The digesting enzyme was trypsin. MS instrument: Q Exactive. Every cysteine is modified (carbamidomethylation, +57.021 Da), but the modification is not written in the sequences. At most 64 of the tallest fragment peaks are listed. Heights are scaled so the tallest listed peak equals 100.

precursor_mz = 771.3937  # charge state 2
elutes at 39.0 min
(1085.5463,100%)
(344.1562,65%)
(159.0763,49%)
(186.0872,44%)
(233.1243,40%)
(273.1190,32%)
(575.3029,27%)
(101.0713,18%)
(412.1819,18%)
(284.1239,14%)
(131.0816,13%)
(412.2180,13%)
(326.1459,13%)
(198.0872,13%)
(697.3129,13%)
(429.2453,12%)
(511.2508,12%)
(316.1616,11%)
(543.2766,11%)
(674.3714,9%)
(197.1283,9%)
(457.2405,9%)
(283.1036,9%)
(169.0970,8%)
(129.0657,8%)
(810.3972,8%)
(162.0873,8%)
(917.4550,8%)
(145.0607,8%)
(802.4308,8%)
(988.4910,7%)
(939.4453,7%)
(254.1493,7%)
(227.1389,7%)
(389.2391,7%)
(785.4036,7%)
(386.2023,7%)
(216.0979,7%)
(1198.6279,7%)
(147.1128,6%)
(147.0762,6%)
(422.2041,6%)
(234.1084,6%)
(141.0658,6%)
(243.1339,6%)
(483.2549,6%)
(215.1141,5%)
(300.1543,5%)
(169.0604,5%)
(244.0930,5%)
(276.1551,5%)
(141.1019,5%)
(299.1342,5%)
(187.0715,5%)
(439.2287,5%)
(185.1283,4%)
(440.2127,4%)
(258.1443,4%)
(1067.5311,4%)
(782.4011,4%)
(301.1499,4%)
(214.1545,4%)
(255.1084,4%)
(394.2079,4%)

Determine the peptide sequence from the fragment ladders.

The neutral mass calculated from the precursor m/z 771.3937 and charge 2+ is 1540.773 Da.

Start at 19.018 (water plus a proton) and follow the y series from the C-terminus:
y1 147.1128: +128.0950 = K
y2 276.1551: +129.0423 = E
y3 389.2391: +113.0840 = L/I
y 575.3029: +186.0638 = possibly W, or A + D, or E + G (order not shown)
y 674.3714: +99.0685 = V
y 802.4308: +128.0594 = Q
y 917.4550: +115.0242 = D
y 988.4910: +71.0360 = A
y 1085.5463: +97.0553 = P
y 1198.6279: +113.0816 = L/I
Remainder from the last y ion to MH+: 343.15 = a gap, left open

b ions in order from the N-terminus, measured from a proton (1.007):
b2 159.0763: +158.0690 = possibly A + S, or G + T (order not shown)
b3 216.0979: +57.0216 = G
b4 344.1562: +128.0583 = Q
b5 457.2405: +113.0843 = L/I

Partial sequence: <158.0690>GQLPADQV<186.0638>LEK. L is written for L/I.

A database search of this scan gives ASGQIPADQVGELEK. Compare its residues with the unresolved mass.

The gap of 158.0690 is AS, calculated 158.069.
The gap of 186.0638 is GE, calculated 186.064.
The whole peptide comes to 1540.773 Da, against 1540.773 measured.

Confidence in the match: 99%
Assignments:
| m/z | ion |
|---|---|
| 1085.5463 | y10+ |
| 344.1562 | b4+ |
| 159.0763 | b2+ |
| 186.0872 | int GQ |
| 273.1190 | int SGQ |
| 575.3029 | y5+ |
| 101.0713 | imm. Q |
| 412.1819 | int PADQ |
| 284.1239 | int PAD |
| 131.0816 | a2+ |
| 326.1459 | b4-H2O+ |
| 198.0872 | b3-H2O+ |
| 429.2453 | a5+ |
| 511.2508 | int PADQV |
| 316.1616 | a4+ |
| 543.2766 | y10++ |
| 674.3714 | y6+ |
| 457.2405 | b5+ |
| 169.0970 | int PA |
| 917.4550 | y8+ |
| 145.0607 | int SG |
| 802.4308 | y7+ |
| 988.4910 | y9+ |
| 389.2391 | y3+ |
| 785.4036 | y7-NH3+ |
| 386.2023 | int SGQI |
| 216.0979 | b3+ |
| 1198.6279 | y11+ |
| 147.1128 | y1+ |
| 141.0658 | b2-H2O+ |
| 243.1339 | int EL |
| 300.1543 | int GEL |
| 244.0930 | int DQ |
| 276.1551 | y2+ |
| 141.1019 | int PA-CO |
| 187.0715 | int AD |
| 439.2287 | b5-H2O+ |
| 440.2127 | b5-NH3+ |
| 258.1443 | y2-H2O+ |
| 1067.5311 | y10-H2O+ |
| 255.1084 | int SGQ-H2O |